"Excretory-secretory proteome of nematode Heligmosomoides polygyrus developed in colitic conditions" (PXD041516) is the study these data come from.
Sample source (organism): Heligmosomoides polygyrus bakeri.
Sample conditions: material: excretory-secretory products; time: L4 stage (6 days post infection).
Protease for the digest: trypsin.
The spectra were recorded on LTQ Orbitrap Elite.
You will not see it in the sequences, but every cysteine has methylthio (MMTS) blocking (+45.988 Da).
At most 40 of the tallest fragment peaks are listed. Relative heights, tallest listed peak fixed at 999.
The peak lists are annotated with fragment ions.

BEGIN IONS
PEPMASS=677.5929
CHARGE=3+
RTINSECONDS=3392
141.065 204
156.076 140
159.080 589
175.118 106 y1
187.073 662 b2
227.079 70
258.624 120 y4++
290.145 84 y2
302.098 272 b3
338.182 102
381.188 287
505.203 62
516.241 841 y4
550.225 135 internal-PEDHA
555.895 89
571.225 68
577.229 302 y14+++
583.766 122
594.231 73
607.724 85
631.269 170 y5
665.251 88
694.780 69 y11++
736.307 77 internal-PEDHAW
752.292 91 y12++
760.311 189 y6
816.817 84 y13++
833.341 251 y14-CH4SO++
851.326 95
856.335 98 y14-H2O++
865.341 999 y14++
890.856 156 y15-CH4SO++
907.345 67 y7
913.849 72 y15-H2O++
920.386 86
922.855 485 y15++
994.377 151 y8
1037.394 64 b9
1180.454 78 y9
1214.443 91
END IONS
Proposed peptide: GEDPEDHAWSM[+15.9949]EDPEDR
Certainty: 0.99
Other possibilities: none found
Monoisotopic mass: 2029.7596 Da
Intensity explained: 71%
Bonds covered: 13 of 16
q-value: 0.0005
Precursor neutral mass: 2029.757 Da
Residues whose order the peaks leave open: G1-E2, H7-A8, P14-E15